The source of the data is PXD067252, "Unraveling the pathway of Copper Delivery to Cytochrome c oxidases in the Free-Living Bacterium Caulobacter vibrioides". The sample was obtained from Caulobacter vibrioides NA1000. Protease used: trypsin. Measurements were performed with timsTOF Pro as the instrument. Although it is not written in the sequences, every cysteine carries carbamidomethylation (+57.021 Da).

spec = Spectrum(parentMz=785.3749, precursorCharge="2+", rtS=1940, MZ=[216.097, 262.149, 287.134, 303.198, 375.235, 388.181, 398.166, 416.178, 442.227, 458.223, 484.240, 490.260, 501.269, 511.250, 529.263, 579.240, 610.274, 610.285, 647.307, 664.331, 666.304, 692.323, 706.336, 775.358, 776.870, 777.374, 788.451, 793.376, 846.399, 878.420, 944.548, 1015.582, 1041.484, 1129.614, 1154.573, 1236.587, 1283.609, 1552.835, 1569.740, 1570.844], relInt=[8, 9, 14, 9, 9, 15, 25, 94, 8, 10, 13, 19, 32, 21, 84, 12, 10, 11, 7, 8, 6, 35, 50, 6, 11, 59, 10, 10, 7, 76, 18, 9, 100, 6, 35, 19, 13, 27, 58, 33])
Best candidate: SGAAEIYTASEDLSR
Confidence: firm, 99%
Formula: C65H104N18O27; Calculated monoisotopic mass: 1568.7318 Da; Precursor mass error: +2.2 ppm; Matched intensity: 78%; Backbone bonds with an ion: 10 of 14; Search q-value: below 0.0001; Neutral mass: 1568.735 Da
Fragment assignments:
y9: 1041.484
b5: 416.178
b6: 529.263
y8: 878.420
y7: 777.374
precursor: 1569.740
y6: 706.336
y10: 1154.573
b7: 692.323
a6: 501.269
b5-H2O: 398.166
b6-H2O: 511.250
y4: 490.260
a5: 388.181
b4: 287.134
y11: 1283.609
b8: 793.376
y3: 375.235
y2: 262.149
a7: 664.331
b3: 216.097
b9-H2O: 846.399
b8-H2O: 775.358
Likely also present: QIAENAGVEGSIVVGK, charge 2, m/z 785.92; its peaks: b4 442.227, y8 788.451, y11 1015.582, y12 1129.614